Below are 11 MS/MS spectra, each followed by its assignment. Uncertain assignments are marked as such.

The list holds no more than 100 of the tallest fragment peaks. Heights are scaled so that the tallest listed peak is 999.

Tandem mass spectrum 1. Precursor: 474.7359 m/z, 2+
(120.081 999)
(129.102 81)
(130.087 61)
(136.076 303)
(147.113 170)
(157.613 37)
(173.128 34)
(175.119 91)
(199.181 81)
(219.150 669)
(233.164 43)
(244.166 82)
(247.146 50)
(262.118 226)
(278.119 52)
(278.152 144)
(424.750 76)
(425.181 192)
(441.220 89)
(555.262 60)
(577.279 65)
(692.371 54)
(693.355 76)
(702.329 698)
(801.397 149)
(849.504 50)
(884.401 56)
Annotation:
- 120.081: imm. F
- 129.102: y1-H2O+
- 130.087: y1-NH3+
- 136.076: imm. Y
- 147.113: y1+
- 219.150: a2+
- 247.146: b2+
- 262.118: int(FN)
- 278.152: y2+
- 425.181: int(FNY)
- 441.220: y3+
- 555.262: y4+
- 702.329: y5+
- 801.397: y6+
Suggested sequence: FVFNYMK
Assignment confidence: confident, 99%
Modified residues: none | Molecular formula: C47H65N9O10S | Monoisotopic mass: 947.4575 Da | Mass error: -0.3 ppm | Precursor neutral mass: 947.457 Da

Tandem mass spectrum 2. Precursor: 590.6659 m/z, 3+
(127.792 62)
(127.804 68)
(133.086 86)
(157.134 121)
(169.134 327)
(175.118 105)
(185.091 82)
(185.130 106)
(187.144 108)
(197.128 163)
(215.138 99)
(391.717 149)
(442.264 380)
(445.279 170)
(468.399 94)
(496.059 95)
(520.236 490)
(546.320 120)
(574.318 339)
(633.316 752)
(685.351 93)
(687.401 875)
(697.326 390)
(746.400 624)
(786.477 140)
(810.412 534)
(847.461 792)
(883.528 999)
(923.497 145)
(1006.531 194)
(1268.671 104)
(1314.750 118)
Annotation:
- 157.134: a2+
- 185.130: b2+
- 442.264: y8++
- 445.279: y4+
- 574.318: y5+
- 687.401: y6+
- 786.477: y7+
- 883.528: y8+
- 1268.671: y13+
Suggested sequence: ALGFLAADGAPVIEGQLK
Assignment confidence: fairly confident, 90%
Modified residues: none | Molecular formula: C81H132N20O24 | Monoisotopic mass: 1768.9723 Da | Mass error: +2.0 ppm | Protein match: Protein melted isoform X1 (LOC113504521, A0A7E5WPL5) | Protein positions: 834-851 | Organism: Trichoplusia ni | Precursor neutral mass: 1768.976 Da

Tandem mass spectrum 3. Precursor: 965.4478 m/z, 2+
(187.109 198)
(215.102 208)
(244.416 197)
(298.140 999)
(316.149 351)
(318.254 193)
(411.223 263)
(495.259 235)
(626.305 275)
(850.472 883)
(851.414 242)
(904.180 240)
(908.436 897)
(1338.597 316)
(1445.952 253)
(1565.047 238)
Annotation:
- 187.109: a2+
- 215.102: b2+
- 298.140: b3-H2O+
- 316.149: b3+
- 411.223: b4-H2O+
- 495.259: y4+
- 626.305: y5+
- 851.414: y7+
- 908.436: y8+
- 1338.597: y12+
Suggested sequence: DVTLYTDDVGPQMYNAK
Assignment confidence: fairly confident, 90%
Modified residues: none | Molecular formula: C84H128N20O30S | Monoisotopic mass: 1928.8826 Da | Mass error: -0.8 ppm | Protein match: snRNA-activating protein complex subunit 3 (LOC113503386, A0A7E5WLV5) | Protein positions: 90-106 | Organism: Trichoplusia ni | Precursor neutral mass: 1928.881 Da

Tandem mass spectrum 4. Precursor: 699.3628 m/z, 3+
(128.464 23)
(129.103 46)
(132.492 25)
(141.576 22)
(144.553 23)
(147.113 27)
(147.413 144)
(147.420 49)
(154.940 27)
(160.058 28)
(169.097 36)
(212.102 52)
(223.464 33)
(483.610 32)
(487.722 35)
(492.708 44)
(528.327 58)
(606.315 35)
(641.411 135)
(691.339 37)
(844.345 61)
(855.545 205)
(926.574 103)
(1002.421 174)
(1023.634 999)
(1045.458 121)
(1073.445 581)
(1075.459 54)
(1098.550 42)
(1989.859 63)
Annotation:
- 129.103: y1-H2O+
- 147.113: y1+
- 169.097: int(AP)
- 492.708: b9-H2O++
- 528.327: y4+
- 641.411: y5+
- 844.345: b7+
- 855.545: y7+
- 926.574: y8+
- 1002.421: b9+
- 1023.634: y9+
- 1045.458: a10+
- 1073.445: b10+
Suggested sequence: AQREDEDSAAPATLLQRPK
Assignment confidence: fairly confident, 90%
Modified residues: none | Molecular formula: C87H146N28O32 | Monoisotopic mass: 2095.0658 Da | Mass error: +0.4 ppm | Protein match: ATP-binding cassette sub-family F member 1 (LOC113492531, A0A7E5VC04) | Protein positions: 653-671 | Organism: Trichoplusia ni | Precursor neutral mass: 2095.067 Da

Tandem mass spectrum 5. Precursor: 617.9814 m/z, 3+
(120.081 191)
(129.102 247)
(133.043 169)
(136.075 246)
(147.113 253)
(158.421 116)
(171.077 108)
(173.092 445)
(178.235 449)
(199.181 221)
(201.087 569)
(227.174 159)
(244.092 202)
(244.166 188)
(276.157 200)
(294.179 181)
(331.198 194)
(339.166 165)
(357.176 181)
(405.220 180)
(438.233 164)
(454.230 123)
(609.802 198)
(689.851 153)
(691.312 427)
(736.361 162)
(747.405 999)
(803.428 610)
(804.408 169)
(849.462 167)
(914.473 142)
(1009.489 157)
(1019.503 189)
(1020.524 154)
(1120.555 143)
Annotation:
- 129.102: y1-H2O+
- 136.075: imm. Y
- 147.113: y1+
- 244.092: b2+
- 276.157: y2+
- 339.166: b3-H2O+
- 357.176: b3+
- 438.233: b4-H2O+
- 689.851: y12-H2O++
- 803.428: y7+
- 914.473: y8-H2O+
- 1019.503: y9+
- 1120.555: y10+
Suggested sequence: ENIVYLTSESNNVIEK
Assignment confidence: fairly confident, 90%
Modified residues: none | Molecular formula: C80H130N20O30 | Monoisotopic mass: 1850.9262 Da | Mass error: -2.1 ppm | Protein match: tRNA (guanine(9)-N(1))-methyltransferase (LOC113504605, A0A7E5WR24) | Protein positions: 190-205 | Organism: Trichoplusia ni | Precursor neutral mass: 1850.922 Da

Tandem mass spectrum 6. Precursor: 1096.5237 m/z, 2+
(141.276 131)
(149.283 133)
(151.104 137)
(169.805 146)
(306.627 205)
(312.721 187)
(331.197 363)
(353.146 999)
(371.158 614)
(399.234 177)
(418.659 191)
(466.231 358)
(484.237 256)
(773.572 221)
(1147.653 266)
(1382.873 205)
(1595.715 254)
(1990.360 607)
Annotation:
- 331.197: y3+
- 353.146: b4-H2O+
- 371.158: b4+
- 466.231: b5-H2O+
- 484.237: b5+
- 1595.715: y13+
Suggested sequence: (pyro)-QSATLLDYIDTNWEEVSPK
Assignment confidence: tentative, 60%
Precursor neutral mass: 2191.033 Da

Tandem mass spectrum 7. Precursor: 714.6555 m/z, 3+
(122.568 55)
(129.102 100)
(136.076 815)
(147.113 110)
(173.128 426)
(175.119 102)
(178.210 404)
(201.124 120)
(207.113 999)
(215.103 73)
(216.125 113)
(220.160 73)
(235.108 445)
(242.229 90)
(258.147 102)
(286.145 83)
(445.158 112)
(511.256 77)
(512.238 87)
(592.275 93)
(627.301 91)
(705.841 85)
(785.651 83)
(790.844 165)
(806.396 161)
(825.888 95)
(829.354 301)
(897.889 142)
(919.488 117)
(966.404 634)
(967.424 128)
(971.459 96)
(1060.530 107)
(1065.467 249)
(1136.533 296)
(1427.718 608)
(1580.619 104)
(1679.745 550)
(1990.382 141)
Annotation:
- 129.102: y1-H2O+
- 136.076: imm. Y
- 147.113: y1+
- 207.113: a2+
- 215.103: int(DV)
- 235.108: b2+
- 258.147: y2-H2O+
- 445.158: int(DVDD)
- 627.301: y5+
- 790.844: y14++
- 829.354: y7+
- 897.889: y16++
- 966.404: y8+
- 1065.467: y9+
- 1136.533: y10+
- 1679.745: y15+
Suggested sequence: AYLDVDDDVAVHSDTSYEK
Assignment confidence: confident, 99%
Modified residues: none | Molecular formula: C92H136N22O37 | Monoisotopic mass: 2140.9437 Da | Mass error: +0.5 ppm | Precursor neutral mass: 2140.945 Da

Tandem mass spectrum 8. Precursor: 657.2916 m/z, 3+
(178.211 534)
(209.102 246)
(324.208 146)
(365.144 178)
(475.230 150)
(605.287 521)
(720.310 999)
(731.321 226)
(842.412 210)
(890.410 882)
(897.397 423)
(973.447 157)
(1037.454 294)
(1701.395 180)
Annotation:
- 209.102: b2+
- 605.287: y5+
- 720.310: y6+
- 731.321: b7+
- 890.410: y8+
- 973.447: y9-CH4SO+
- 1037.454: y9+
Suggested sequence: AHHAQGETTM(ox)GLDMQNGR
Assignment confidence: fairly confident, 90%
Modified residues: oxidation on M10 | Molecular formula: C77H124N28O29S2 | Monoisotopic mass: 1968.8530 Da | Mass error: -0.0 ppm | Precursor neutral mass: 1968.853 Da

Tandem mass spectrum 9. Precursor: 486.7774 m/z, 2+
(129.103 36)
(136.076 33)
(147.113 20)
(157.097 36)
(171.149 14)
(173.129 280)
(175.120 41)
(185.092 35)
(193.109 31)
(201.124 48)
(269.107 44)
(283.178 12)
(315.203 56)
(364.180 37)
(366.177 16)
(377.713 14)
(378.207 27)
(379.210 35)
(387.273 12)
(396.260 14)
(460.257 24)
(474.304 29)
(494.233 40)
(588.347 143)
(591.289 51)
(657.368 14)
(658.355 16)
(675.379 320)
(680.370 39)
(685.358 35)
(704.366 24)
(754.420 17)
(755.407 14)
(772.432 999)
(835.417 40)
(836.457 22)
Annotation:
- 157.097: int(PS-CO)
- 173.129: a2+
- 175.120: y1+
- 185.092: int(PS)
- 201.124: b2+
- 377.713: y7-H2O++
- 378.207: y7-NH3++
- 387.273: y3+
- 474.304: y4+
- 588.347: y5+
- 657.368: y6-H2O+
- 658.355: y6-NH3+
- 675.379: y6+
- 754.420: y7-H2O+
- 755.407: y7-NH3+
- 772.432: y7+
Suggested sequence: SLPSNSLVR
Assignment confidence: confident, 99%
Modified residues: none | Molecular formula: C41H73N13O14 | Monoisotopic mass: 971.5400 Da | Mass error: +0.3 ppm | Protein match: NADPH-dependent diflavin oxidoreductase 1 (LOC113494677, A0A7E5VKQ7) | Protein positions: 82-90 | Organism: Trichoplusia ni | Precursor neutral mass: 971.540 Da

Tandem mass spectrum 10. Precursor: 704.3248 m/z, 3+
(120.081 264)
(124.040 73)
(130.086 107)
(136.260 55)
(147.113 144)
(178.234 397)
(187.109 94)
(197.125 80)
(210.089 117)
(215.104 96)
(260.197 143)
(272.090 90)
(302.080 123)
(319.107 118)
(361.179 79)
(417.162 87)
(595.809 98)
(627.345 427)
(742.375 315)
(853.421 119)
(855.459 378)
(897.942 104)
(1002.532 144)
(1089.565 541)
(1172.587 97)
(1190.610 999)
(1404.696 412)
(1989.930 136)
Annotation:
- 120.081: imm. F
- 130.086: y1-NH3+
- 147.113: y1+
- 187.109: int(DV-CO)
- 215.104: int(DV)
- 260.197: y2+
- 302.080: b3-NH3+
- 319.107: b3+
- 417.162: int(SDVD)
- 595.809: y10++
- 627.345: y5+
- 742.375: y6+
- 853.421: y15++
- 855.459: y7+
- 1002.532: y8+
- 1089.565: y9+
- 1172.587: y10-H2O+
- 1190.610: y10+
- 1404.696: y12+
Suggested sequence: NGM(ox)SSDVDVTSFIDHTEIK
Assignment confidence: confident, 99%
Modified residues: oxidation on M3 | Molecular formula: C88H139N23O35S | Monoisotopic mass: 2109.9525 Da | Mass error: +0.1 ppm | Protein match: Transport and Golgi organization protein 1 isoform X1 (LOC113497733, A0A7E5VY16) | Protein positions: 854-872 | Organism: Trichoplusia ni | Precursor neutral mass: 2109.953 Da

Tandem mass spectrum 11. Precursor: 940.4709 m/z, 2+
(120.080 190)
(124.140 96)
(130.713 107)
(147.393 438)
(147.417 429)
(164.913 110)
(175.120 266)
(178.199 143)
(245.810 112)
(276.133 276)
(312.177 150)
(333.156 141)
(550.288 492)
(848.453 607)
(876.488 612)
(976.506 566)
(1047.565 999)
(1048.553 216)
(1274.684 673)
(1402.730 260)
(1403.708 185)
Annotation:
- 120.080: imm. F
- 175.120: y1+
- 276.133: int(FQ)
- 312.177: y2+
- 550.288: y4+
- 848.453: y7+
- 976.506: y8+
- 1274.684: y11+
- 1402.730: y12+
Suggested sequence: AMFQQNLAQGQIHTHR
Assignment confidence: fairly confident, 90%
Modified residues: none | Molecular formula: C80H126N28O23S | Monoisotopic mass: 1878.9271 Da | Mass error: +0.1 ppm | Protein match: Drebrin-like protein (LOC113497588, A0A7E5VXH4) | Protein positions: 274-289 | Organism: Trichoplusia ni | Precursor neutral mass: 1878.927 Da

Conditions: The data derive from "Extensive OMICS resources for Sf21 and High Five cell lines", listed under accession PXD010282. Organisms in this study: Spodoptera frugiperda and Trichoplusia ni. Proteogenomic resource study building genome assemblies and gene predictions for the insect cell lines Sf21 (Spodoptera frugiperda) and High Five (Trichoplusia ni). Deep proteomes of each cell line were acquired to validate predicted genes; there is no experimental treatment. Proteins were cut into peptides with trypsin. Where isotope peaks gave a fragment's charge, it was converted to its singly charged m/z.